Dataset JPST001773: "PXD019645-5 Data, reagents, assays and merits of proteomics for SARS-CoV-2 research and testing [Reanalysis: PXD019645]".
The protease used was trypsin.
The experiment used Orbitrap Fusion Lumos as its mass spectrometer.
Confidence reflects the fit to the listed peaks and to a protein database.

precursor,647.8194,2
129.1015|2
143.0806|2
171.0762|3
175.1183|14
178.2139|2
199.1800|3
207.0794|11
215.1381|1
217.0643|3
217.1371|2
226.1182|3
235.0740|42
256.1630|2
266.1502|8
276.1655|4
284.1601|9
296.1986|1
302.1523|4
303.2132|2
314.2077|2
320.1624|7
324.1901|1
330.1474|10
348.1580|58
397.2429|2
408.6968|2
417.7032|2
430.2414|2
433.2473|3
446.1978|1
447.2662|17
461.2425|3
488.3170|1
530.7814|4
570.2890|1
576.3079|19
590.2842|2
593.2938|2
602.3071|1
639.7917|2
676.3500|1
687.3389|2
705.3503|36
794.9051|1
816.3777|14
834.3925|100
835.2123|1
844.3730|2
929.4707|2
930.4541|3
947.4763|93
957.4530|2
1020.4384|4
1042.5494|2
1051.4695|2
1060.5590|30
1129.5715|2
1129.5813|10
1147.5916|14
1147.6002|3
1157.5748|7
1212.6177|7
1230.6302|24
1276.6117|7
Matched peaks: 175.1183 y1 +R; 303.2132 y2 +K; 447.2662 y4 +GS; 576.3079 y5 +E; 705.3503 y6 +E; 834.3925 y7 +E; 417.7032 y7++; 947.4763 y8 +I; 1060.5590 y9 +L; 530.7814 y9++; 1147.5916 y10 +S; 235.0740 b2 +M(ox)S; 348.1580 b3 +L; 461.2425 b4 +I; 590.2842 b5 +E; 430.2414 y4-NH3; 687.3389 y6-H2O; 816.3777 y7-H2O; 408.6968 y7-H2O++; 929.4707 y8-H2O; 930.4541 y8-NH3; 1042.5494 y9-H2O; 1129.5813 y10-H2O; 171.0762 b2-CH4SO; 217.0643 b2-H2O; 284.1601 b3-CH4SO; 330.1474 b3-H2O; 397.2429 b4-CH4SO; 207.0794 a2; 320.1624 a3; 433.2473 a4; 296.1986 internal SLI-H2O; 314.2077 internal SLI
Peptide call: M(ox)SLIEEEGSKR, 99%
Monoisotopic mass: 1293.6235 Da | Precursor mass error: +0.6 ppm | Backbone bonds with an ion: 9 of 10 | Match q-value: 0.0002 | Precursor neutral mass: 1293.624 Da | Order not fixed by the main ion series: G8-S9